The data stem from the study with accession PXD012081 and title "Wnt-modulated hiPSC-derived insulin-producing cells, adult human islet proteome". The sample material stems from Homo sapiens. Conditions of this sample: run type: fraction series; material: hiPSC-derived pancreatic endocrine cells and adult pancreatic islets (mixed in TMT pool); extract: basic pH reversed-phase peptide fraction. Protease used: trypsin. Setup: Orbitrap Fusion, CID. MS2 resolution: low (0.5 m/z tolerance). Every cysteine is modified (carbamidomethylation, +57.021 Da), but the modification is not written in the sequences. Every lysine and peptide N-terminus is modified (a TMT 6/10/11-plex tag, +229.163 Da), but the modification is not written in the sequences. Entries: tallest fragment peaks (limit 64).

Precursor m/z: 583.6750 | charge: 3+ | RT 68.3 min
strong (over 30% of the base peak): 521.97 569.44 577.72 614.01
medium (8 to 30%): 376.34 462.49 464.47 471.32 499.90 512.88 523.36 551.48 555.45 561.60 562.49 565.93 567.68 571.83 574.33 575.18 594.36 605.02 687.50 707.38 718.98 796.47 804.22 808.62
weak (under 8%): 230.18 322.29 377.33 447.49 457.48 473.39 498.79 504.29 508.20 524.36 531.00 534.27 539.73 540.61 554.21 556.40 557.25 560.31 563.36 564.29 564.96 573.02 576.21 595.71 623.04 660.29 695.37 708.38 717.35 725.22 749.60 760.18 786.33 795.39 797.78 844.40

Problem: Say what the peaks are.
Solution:
- 376.34: y1 +K
- 523.36: y2 +F
- 594.36: y3 +A
- 707.38: y4 +L
- 808.62: y5 +T
- 473.39: y6++ +H
- 554.21: b4
- 717.35: b5 +Y
- 471.32: b7++ +SH
- 521.97: b8++ +T
- 614.01: b10++ +LA
- 462.49: b7-H2O++
- 512.88: b8-H2O++
- 569.44: b9-H2O++
- 605.02: b10-H2O++
- 687.50: b11++ or y10-H2O++
- 577.72: parent-H2O+++
- 377.33: y1 M+1
- 524.36: y2 M+1
- 708.38: y4 M+1

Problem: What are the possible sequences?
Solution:
1. AGPVYSHTLAFK [0.99]

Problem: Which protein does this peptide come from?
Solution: TELO2-interacting protein 1 homolog (TTI1, O43156), residues 970 to 981.